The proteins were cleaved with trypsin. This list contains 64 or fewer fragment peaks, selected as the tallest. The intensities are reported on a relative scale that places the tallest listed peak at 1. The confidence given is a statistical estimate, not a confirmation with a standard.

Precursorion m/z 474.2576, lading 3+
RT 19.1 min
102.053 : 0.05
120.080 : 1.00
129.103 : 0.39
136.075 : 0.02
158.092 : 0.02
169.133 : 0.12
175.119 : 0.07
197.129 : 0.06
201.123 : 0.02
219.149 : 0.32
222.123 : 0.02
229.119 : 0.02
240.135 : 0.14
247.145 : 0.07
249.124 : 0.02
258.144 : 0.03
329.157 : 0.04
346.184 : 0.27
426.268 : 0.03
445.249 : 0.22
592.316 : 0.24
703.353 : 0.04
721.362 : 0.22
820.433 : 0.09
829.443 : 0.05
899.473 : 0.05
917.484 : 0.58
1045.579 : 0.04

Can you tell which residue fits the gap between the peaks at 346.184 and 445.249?
The match is valine (V): gap 99.065, residue mass 99.068.

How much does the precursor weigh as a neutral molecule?
Take the m/z, subtract 1.00728, multiply what remains by 3, and you get 1419.751 Da.

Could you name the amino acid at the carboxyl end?
Arginine, i.e. R.

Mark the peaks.
175.12: y1 +R, 346.18: y3 +GN, 445.25: y4 +V, 592.32: y5 +F, 721.36: y6 +E, 820.43: y7 +V, 917.48: y8 +P, 1045.58: y9 +K, 247.15: b2 +FV, 829.44: b7, 158.09: y1-NH3, 329.16: y3-NH3, 703.35: y6-H2O, 899.47: y8-H2O, 219.15: a2, 169.13: PV-CO internal, 197.13: PV internal, 201.12: VE-CO internal, 229.12: VE internal, 240.14: EK-H2O internal, 258.14: EK internal, 102.05: imm(E), 120.08: imm(F)

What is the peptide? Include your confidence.
FVEKPVEFVGNR (very strong)

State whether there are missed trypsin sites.
No missed sites.